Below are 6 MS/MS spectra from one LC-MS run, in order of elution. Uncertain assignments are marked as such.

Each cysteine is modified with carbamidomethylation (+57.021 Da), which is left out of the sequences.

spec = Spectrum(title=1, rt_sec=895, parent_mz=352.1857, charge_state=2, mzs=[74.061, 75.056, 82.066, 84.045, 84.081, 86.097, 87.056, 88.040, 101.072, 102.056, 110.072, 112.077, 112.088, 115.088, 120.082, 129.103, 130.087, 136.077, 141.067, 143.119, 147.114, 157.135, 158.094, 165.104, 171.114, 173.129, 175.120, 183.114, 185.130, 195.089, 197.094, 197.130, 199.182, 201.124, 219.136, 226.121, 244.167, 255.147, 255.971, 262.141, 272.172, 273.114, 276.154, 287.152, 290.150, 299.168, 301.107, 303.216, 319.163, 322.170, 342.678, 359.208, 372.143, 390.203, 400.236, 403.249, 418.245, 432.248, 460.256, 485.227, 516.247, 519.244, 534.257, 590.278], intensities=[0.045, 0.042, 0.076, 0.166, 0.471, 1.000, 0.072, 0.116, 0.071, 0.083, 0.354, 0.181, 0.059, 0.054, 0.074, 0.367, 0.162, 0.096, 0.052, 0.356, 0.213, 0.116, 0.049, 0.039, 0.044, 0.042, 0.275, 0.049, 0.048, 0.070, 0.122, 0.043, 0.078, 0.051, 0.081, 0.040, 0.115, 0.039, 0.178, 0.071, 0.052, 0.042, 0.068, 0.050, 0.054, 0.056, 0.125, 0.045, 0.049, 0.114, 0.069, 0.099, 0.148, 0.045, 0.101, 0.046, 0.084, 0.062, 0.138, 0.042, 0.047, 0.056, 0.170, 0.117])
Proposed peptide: LAEAGDK
Probability: 0.95
Alternatives: -
Peak labels: {"86.097": "imm L/I", "84.081": "imm K-NH3", "129.103": "y_1-H2O", "147.114": "y_1", "84.045": "imm E-H2O", "130.087": "y_1-NH3", "590.278": "y_6", "88.040": "imm D", "157.135": "a_2", "102.056": "imm E", "262.141": "y_2", "519.244": "y_5", "319.163": "y_3", "185.130": "b_2", "390.203": "y_4"}

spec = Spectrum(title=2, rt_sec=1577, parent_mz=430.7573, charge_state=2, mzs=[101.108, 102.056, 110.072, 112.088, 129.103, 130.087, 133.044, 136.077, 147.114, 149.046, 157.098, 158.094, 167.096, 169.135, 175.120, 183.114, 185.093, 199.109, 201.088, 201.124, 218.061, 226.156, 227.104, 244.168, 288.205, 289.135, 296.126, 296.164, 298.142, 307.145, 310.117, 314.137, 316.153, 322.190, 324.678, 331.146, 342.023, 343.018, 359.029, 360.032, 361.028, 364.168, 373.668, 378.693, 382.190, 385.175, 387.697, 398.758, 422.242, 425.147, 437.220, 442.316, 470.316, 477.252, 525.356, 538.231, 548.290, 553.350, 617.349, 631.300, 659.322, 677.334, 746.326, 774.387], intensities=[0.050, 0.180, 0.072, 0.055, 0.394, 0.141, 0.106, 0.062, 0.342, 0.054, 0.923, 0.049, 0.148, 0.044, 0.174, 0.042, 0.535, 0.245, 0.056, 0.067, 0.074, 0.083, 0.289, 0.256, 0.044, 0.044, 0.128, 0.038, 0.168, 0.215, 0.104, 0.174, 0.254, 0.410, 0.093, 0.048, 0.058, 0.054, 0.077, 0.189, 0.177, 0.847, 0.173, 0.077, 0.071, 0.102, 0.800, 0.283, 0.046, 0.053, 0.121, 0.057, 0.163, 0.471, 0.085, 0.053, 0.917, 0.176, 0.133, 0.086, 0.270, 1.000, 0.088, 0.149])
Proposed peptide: RVTIM[+15.9949]PK
Probability: 0.40
Alternatives: another sequence or form 0.60
Peak labels: {"129.103": "y_1-H2O", "147.114": "y_1", "398.758": "parent-CH4SO^2+", "244.168": "y_2", "553.350": "b_5-CH4SO", "470.316": "b_4", "130.087": "y_1-NH3", "617.349": "b_5", "226.156": "y_2-H2O", "442.316": "a_4", "112.088": "imm R-NH3", "101.108": "imm K", "422.242": "parent-NH3^2+"}
Probably co-isolated: SPEAIGCK (2+), giving b_2 185.093, y_2 307.145, b_3 314.137, y_3 364.168, y_4 477.252, y_5 548.290, y_6 677.334

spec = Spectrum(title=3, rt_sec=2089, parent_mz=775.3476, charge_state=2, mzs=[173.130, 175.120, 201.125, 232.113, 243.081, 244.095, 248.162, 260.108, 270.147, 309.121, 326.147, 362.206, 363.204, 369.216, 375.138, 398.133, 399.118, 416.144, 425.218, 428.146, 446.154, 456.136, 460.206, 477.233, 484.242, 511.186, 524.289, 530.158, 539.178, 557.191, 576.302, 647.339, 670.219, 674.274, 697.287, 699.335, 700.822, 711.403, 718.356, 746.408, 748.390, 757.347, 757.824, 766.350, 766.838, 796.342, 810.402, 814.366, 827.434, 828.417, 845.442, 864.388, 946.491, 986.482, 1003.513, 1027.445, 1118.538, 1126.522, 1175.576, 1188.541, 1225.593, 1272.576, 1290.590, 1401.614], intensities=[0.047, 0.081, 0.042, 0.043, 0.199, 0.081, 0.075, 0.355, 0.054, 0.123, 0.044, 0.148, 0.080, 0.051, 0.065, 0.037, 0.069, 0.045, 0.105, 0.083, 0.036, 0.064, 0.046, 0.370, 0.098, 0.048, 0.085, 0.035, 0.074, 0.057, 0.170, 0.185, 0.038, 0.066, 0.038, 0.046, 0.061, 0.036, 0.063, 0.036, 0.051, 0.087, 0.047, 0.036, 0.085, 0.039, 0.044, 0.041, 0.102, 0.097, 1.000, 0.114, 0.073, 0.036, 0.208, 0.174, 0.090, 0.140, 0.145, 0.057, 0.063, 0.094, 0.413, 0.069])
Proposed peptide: unknown

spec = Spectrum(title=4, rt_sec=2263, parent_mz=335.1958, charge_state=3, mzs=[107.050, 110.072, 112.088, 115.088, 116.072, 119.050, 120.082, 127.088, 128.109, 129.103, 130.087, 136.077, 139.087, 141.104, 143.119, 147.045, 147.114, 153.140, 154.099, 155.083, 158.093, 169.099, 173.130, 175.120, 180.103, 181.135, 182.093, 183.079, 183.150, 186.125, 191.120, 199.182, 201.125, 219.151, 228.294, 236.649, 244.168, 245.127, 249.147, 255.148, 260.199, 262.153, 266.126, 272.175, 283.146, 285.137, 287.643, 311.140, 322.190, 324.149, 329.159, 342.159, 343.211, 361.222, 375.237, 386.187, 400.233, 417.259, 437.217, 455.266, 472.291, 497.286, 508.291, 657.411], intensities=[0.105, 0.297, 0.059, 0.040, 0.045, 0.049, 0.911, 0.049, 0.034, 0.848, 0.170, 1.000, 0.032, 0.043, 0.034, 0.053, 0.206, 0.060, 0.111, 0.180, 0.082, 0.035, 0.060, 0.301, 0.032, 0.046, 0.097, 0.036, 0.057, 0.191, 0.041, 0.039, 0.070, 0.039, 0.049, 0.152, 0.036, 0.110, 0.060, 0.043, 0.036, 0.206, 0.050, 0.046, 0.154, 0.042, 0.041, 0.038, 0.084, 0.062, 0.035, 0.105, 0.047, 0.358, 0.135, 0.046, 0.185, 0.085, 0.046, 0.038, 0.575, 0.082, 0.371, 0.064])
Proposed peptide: QAFGKPLSR
Probability: 0.95
Alternatives: -
Peak labels: {"120.082": "imm F", "472.291": "y_4", "175.120": "y_1", "262.153": "y_2", "236.649": "y_4^2+", "375.237": "y_3", "245.127": "y_2-NH3", "182.093": "b_2-H2O", "158.093": "y_1-NH3", "657.411": "y_6", "112.088": "imm R-NH3", "386.187": "b_4-H2O", "455.266": "y_4-NH3", "183.079": "b_2-NH3", "329.159": "b_3-H2O"}
Probably co-isolated: HFGPAPGAPR (3+), giving y_2 272.175, b_2 285.137, b_3 342.159, y_3 343.211, y_4 400.233, y_5 497.286

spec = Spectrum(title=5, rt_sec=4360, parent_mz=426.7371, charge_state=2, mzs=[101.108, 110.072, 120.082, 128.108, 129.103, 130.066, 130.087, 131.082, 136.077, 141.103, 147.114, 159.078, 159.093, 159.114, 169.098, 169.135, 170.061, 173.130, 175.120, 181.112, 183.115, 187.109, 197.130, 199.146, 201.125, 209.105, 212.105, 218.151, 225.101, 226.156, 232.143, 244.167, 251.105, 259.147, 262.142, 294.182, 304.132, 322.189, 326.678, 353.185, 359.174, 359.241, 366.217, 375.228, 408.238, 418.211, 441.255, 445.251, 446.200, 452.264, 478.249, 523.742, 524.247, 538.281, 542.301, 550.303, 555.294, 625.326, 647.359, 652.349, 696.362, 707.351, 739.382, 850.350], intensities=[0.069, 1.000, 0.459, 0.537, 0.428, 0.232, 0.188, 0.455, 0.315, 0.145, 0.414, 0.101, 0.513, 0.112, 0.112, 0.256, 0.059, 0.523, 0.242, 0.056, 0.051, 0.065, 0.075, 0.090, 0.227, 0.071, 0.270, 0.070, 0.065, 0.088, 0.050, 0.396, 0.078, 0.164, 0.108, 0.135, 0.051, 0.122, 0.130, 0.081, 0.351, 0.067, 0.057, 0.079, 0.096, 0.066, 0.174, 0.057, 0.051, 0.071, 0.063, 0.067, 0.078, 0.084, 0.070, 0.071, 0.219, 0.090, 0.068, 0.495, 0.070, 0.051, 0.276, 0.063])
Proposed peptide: ISPNFFK
Probability: 0.95
Alternatives: -
Peak labels: {"173.130": "a_2", "652.349": "y_5", "120.082": "imm F", "129.103": "y_1-H2O", "147.114": "y_1", "359.174": "int(PNF)", "739.382": "y_6", "201.125": "b_2", "555.294": "y_4", "130.087": "y_1-NH3", "441.255": "y_3", "294.182": "y_2", "326.678": "y_5^2+", "101.108": "imm K", "183.115": "b_2-H2O"}

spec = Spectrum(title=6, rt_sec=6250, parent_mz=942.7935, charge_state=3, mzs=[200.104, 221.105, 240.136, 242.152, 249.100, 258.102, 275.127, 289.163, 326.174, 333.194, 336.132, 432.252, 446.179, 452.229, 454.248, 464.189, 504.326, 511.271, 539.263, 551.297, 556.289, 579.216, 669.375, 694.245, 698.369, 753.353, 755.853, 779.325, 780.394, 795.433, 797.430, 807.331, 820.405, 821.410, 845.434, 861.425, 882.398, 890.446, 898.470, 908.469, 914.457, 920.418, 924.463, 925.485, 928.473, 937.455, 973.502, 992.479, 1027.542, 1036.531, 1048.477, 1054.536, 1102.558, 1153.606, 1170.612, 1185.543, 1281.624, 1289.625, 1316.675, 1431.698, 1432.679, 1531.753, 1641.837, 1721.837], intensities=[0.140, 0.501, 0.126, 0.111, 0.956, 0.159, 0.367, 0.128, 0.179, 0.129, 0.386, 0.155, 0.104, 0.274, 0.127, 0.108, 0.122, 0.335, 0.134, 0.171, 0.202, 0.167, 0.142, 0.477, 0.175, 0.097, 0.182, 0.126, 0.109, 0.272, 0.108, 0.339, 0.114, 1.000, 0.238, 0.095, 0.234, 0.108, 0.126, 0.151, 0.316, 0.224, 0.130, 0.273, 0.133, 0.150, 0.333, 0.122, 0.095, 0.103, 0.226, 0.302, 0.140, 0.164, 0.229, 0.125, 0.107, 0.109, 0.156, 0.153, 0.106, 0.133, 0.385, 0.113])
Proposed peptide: no peptide assigned

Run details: This one is from Bombyx mori. Recorded for this sample: material: whole animal; time: egg, freshly laid (white); stage: egg. The peptides come from proteins digested with trypsin. Fragmentation by HCD; spectra measured on Orbitrap Exploris 480.